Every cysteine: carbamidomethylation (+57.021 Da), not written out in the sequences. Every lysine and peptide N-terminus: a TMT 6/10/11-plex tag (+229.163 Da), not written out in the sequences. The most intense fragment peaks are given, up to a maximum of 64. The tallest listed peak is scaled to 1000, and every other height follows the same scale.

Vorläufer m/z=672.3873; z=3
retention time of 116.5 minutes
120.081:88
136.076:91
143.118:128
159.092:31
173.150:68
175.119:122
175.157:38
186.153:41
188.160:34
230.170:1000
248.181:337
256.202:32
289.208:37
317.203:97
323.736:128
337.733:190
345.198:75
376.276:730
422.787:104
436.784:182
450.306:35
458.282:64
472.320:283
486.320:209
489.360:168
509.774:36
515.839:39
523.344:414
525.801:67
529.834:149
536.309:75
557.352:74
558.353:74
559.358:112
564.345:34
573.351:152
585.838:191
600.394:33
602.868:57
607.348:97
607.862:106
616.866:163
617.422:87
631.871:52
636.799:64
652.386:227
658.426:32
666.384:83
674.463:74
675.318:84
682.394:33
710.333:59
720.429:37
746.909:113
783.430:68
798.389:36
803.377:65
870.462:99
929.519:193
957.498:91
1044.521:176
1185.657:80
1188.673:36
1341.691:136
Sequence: SKPTVSSSMEFK (0.99)
Modifications: only the fixed ones
Elemental formula: C81[13C]12H154N17[15N]3O26S
Mass error: +1.2 ppm
Bond coverage: 10 of 11
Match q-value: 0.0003
Protein's organism: Homo sapiens
Fragment ions: y1 376.28 | y2 523.34 | y3 652.39 | y4 783.43 | y5 870.46 | y6 957.50 | y7 1044.52 | y10 1341.69 | b1 317.20 | b2 674.46 | b2++ 337.73 | b4++ 436.78 | b5++ 486.32 | b6++ 529.83 | b7++ 573.35 | b8++ 616.87 | b9++ 682.39 | b10++ 746.91 | b7-H2O++ 564.35 | b8-H2O++ 607.86 | a1 289.21 | p-H2O+++ 666.38 | imm(F) 120.08 | cleaved tag 230.17

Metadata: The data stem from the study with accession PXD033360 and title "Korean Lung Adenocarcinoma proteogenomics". Sample from Homo sapiens. Conditions of this sample: material: lung tissue; clinical group: never-smoker lung adenocarcinoma without EGFR or ALK alteration; extract: tryptic peptides, high-pH reversed-phase fraction, global proteome; fraction: 10. Enzyme: trypsin. Acquisition details: instrument Q Exactive, fragmentation HCD.